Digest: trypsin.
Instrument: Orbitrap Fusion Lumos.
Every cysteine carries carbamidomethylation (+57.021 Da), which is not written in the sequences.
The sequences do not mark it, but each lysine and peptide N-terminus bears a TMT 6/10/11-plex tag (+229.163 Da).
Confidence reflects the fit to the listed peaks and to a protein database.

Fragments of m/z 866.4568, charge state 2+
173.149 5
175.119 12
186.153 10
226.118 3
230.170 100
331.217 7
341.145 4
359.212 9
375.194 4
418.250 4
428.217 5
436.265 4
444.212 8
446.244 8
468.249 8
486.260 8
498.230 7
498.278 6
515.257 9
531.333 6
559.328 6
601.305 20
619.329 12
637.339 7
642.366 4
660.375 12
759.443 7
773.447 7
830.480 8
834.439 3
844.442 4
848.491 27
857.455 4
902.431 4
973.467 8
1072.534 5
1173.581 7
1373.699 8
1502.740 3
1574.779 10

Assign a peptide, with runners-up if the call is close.
ESLTVATASQPGADR
Est. probability: 99%

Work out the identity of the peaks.
175.119 y1 | 515.257 y5 | 902.431 y9 | 973.467 y10 | 1072.534 y11 | 1173.581 y12 | 1373.699 y14 | 359.212 b1 | 446.244 b2 | 559.328 b3 | 660.375 b4 | 759.443 b5 | 830.480 b6 | 498.230 y5-NH3 | 642.366 b4-H2O | 331.217 a1 | 418.250 a2 | 531.333 a3 | 857.455 p-H2O++ | 226.118 int PGA | 341.145 int PGAD | 230.170 whole tag

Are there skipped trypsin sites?
No, none.